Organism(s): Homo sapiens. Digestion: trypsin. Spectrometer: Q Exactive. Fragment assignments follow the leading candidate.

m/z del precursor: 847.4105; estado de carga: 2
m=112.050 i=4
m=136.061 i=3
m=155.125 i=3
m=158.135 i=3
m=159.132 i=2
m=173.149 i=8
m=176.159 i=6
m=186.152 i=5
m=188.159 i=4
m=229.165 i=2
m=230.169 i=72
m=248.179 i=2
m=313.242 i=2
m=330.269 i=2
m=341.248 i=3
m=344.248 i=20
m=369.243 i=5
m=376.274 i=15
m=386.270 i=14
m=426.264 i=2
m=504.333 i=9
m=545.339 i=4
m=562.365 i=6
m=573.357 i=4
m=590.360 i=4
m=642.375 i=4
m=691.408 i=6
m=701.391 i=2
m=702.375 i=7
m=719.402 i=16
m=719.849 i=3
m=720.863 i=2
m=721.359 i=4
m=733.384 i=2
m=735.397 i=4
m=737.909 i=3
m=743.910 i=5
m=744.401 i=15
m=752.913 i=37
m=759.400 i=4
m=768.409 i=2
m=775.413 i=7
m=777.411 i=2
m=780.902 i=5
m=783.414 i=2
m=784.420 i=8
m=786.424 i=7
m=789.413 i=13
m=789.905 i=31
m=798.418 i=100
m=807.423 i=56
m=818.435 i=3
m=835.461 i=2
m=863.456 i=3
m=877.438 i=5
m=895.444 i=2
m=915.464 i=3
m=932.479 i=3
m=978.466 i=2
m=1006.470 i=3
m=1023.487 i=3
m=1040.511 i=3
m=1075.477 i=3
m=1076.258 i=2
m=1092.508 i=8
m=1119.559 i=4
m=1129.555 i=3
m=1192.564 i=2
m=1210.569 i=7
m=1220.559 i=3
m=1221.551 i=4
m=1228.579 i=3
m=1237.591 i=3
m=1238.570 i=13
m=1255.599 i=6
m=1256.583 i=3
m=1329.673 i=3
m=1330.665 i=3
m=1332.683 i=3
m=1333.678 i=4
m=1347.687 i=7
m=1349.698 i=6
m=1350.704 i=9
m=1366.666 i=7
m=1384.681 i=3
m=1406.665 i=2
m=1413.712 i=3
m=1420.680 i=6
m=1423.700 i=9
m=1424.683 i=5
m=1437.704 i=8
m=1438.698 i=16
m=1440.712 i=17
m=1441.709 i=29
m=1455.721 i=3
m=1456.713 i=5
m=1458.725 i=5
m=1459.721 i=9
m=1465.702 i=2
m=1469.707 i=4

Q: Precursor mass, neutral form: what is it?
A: 1692.806 Da. Working: subtract the proton mass 1.00728 from the m/z, then multiply by 2.

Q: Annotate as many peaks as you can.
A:
376.274	y1
504.333	y2
386.270	b1
590.360	b3
719.402	b4
863.456	b6
1023.487	b7
573.357	y3-H3PO4
733.384	y4-H3PO4
877.438	y6-H3PO4
1210.569	y9-H3PO4
426.264	b2-NH3
701.391	b4-H2O
702.375	b4-NH3
759.400	b5-NH3
1092.508	b8-H3PO4
1220.559	b9-H3PO4
562.365	a3
691.408	a4
835.461	a6
798.418	precursor-H3PO4++
230.169	intact tag

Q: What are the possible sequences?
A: (tmt)-RGFEGSC(cam)S(ph)QK(tmt) (prob. 99%)

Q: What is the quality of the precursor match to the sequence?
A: Using the theoretical m/z of 847.4103, one obtains an error of +0.2 ppm.

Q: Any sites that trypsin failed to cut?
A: 1 found, after R1.

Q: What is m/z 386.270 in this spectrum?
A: m/z 386.270 represents b1, namely the first residue (R), charge 1+.

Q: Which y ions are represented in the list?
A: y1 and y2.